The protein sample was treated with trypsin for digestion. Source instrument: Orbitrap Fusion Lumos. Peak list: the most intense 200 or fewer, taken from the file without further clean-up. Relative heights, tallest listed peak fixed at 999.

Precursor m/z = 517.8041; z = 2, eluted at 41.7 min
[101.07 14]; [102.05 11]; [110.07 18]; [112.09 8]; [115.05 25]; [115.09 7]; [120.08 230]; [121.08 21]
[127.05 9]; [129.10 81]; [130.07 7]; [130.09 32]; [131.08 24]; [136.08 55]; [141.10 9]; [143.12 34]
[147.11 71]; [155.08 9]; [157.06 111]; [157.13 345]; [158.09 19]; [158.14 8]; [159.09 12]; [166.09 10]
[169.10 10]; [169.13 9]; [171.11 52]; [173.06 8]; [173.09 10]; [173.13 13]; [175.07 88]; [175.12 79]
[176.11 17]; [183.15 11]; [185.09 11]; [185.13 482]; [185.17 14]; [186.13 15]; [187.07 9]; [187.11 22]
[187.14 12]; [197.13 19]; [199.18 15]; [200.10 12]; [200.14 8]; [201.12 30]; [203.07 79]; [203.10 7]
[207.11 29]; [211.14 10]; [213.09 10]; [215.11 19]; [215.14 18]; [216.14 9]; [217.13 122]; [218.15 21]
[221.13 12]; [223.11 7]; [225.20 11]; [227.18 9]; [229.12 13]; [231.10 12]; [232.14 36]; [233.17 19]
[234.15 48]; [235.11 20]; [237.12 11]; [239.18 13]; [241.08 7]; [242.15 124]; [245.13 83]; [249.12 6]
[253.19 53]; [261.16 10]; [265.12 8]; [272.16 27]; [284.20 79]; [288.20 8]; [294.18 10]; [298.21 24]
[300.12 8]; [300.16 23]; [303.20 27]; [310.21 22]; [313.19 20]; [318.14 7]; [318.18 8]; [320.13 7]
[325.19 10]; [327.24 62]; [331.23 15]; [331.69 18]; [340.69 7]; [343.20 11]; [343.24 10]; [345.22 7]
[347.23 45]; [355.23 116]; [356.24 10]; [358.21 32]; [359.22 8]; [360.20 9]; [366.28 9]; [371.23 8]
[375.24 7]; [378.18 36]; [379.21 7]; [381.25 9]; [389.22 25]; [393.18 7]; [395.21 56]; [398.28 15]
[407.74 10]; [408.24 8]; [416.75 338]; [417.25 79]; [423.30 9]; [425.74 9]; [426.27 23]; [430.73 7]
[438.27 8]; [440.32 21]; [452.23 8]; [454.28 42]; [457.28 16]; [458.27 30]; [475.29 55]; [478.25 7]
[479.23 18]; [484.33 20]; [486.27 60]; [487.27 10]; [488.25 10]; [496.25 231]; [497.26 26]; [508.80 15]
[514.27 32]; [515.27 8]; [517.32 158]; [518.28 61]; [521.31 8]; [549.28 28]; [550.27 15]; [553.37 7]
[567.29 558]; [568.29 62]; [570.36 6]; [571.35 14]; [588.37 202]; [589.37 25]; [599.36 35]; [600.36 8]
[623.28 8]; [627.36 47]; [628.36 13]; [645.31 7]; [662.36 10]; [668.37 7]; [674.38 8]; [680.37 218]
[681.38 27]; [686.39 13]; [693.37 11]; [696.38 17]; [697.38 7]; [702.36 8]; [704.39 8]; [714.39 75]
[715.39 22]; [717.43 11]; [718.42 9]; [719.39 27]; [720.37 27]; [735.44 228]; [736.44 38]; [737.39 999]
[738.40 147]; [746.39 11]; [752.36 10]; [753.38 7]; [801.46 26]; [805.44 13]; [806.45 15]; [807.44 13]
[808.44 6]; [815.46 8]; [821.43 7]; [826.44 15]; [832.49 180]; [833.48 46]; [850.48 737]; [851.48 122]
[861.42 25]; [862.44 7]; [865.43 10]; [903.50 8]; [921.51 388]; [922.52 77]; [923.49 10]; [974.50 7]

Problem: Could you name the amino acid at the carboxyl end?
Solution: Arginine (R)

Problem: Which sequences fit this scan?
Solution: IALGLATYGR [99%]

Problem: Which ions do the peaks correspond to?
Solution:
112.09 → Imm-R-NH3
136.08 → Imm-Y
143.12 → internal LG-CO
155.08 → internal AT-H2O
157.13 → a2
158.09 → y1-NH3
158.14 → a2 13C
171.11 → internal LG
173.09 → internal AT
175.12 → y1
185.13 → b2
186.13 → b2 13C
215.11 → y2-NH3
232.14 → y2
237.12 → internal TY-CO
242.15 → internal ALG
265.12 → internal TY
284.20 → internal LGL
298.21 → b3
327.24 → a4
331.69 → y6-H2O(2+)
340.69 → y6(2+)
343.20 → internal GLAT
355.23 → b4
356.24 → b4 13C
360.20 → y7-H2O(2+)
378.18 → y3-NH3
393.18 → internal ATYG
395.21 → y3
425.74 → y8(2+)
479.23 → y4-NH3
496.25 → y4
497.26 → y4 13C
508.80 → parent-H2O(2+)
549.28 → y5-H2O
567.29 → y5
568.29 → y5 13C
662.36 → y6-H2O
680.37 → y6
681.38 → y6 13C
719.39 → y7-H2O
720.37 → y7-NH3
737.39 → y7
738.40 → y7 13C
850.48 → y8
851.48 → y8 13C
903.50 → y9-H2O
921.51 → y9
922.52 → y9 13C

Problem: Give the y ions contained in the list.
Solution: y1, y2, y3, y4, y5, y6, y7, y8 and y9.

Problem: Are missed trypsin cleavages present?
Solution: Missed cleavages: none.

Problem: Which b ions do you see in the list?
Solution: b2, b3 and b4.

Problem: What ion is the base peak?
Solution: Assignment for m/z 737.39: y7, i.e. the last 7 residues (GLATYGR), charge 1+.